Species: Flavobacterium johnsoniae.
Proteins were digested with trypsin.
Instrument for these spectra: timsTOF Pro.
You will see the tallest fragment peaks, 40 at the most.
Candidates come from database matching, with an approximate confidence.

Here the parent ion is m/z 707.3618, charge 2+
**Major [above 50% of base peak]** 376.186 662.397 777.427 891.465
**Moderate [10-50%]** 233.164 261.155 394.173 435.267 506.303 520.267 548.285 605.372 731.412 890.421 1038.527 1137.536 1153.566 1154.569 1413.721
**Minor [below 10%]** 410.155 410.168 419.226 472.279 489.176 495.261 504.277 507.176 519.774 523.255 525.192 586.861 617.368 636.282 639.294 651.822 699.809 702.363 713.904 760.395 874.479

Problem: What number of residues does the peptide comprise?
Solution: The peptide has 12 residues.

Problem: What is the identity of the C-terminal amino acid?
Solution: That is arginine (R).

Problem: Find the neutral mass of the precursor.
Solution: Neutral mass: 1412.709 Da; formula: (m/z − 1.00728) × 2.

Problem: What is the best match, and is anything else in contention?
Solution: LFDFNN[Deamidated]GVAFIR - 99%

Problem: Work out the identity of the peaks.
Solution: a2 at 233.164; b2 at 261.155; b3 at 376.186; FDF internal at 410.168; y3 at 435.267; a4 at 495.261; y4 at 506.303; y9²⁺ at 519.774; b4 at 523.255; y5 at 605.372; y6 at 662.397; y7-NH3 at 760.395; y7 at 777.427; b8-H2O at 890.421; y8 at 891.465; y9 at 1038.527; y10 at 1153.566; y10 isotope at 1154.569; precursor at 1413.721

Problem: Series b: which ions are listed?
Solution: b2, b3 and b4.

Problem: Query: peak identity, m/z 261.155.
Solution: The signal at m/z 261.155 corresponds to b2, namely the first 2 residues (LF), charge 1+.

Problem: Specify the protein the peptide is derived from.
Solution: WG repeat-containing protein (BKM63_06530, A0A1J7CA15), residues 116 to 127 (other genes whose proteins hold it: 1).

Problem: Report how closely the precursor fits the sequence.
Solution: The m/z calculates to 707.3617, so the error is +0.1 ppm.